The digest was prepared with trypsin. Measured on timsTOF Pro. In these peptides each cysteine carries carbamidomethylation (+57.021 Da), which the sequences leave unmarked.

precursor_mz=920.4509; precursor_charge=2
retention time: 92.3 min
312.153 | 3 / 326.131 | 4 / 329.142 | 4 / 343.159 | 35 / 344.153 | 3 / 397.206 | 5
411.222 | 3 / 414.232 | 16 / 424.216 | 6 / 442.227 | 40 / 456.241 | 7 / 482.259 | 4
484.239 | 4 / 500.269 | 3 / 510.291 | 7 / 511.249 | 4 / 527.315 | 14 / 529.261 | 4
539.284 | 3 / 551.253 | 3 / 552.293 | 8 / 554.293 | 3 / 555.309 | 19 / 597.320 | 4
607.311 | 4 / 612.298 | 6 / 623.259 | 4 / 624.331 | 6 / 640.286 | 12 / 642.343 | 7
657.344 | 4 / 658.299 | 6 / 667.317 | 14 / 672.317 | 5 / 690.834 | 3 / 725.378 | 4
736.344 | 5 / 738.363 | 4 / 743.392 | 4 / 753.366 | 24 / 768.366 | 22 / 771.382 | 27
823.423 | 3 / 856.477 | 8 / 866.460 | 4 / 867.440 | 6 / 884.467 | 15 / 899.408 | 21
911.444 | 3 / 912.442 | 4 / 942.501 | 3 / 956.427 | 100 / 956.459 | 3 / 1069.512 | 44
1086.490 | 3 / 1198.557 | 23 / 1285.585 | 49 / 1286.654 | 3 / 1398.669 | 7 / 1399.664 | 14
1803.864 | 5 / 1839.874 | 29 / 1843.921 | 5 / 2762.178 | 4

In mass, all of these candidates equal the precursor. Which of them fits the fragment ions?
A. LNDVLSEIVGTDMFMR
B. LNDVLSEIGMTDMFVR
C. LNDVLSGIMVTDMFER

LNDVLSEIGMTDMFVR, option B. Tally of matched b and y ions: 11 for A, 15 for B and 7 for C.

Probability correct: 0.99
Fragment annotation: 956.427 y8; 1285.585 y11; 1069.512 y9; 442.227 b4; 343.159 b3; 771.382 b7; 753.366 b7-H2O; 1198.557 y10; 768.366 y6; 899.408 y7; 555.309 b5; 414.232 a4; 884.467 b8; 527.315 a5; 667.317 y5; 552.293 y4; 856.477 a8; 642.343 b6; 1398.669 y12; 867.440 b8-NH3; 424.216 b4-H2O; 624.331 b6-H2O; 326.131 b3-NH3; 743.392 a7; 329.142 internal NDV; 866.460 b8-H2O; 690.834 y12-H2O²⁺; 911.444 precursor-H2O²⁺